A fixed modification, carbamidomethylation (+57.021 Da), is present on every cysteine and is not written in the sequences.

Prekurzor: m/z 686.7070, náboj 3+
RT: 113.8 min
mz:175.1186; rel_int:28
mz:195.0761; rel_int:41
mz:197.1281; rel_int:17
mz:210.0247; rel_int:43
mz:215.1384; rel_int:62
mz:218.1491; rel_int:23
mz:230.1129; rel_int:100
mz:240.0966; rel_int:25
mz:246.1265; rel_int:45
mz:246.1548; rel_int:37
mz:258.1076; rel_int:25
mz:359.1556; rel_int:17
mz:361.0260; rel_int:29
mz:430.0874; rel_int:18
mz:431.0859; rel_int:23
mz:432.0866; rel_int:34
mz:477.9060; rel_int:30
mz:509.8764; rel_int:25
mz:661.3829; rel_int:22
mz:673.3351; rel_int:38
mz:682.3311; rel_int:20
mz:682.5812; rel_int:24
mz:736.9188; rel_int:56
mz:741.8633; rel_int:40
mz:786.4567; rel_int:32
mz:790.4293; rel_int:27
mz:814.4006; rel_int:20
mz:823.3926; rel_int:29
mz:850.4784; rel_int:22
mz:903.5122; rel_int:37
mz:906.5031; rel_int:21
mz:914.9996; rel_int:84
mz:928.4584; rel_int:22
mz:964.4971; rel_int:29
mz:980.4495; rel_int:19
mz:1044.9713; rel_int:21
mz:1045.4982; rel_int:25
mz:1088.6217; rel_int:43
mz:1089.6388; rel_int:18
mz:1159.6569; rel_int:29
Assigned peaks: 218.1491: y2 | 661.3829: y7 | 790.4293: y8 | 903.5122: y9 | 1088.6217: y11 | 1159.6569: y12 | 736.9188: y15^2 | 786.4567: y16^2 | 850.4784: y17^2 | 914.9996: y18^2 | 230.1129: b2 | 359.1556: b3
Hits:
  TQEQVAELAGKLETASALAK	confident
Mods: none; Measured neutral mass: 2057.099 Da

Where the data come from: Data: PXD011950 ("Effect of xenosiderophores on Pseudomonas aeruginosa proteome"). The sample was obtained from Pseudomonas aeruginosa PAO1. The study asks how Pseudomonas aeruginosa changes its proteome when it senses siderophores made by other microbes (xenosiderophores). PAO1 was grown under iron starvation with or without different xenosiderophores, and cell lysates were analysed by shotgun proteomics in biological triplicates. Protease for the digest: trypsin. MS used: Q Exactive.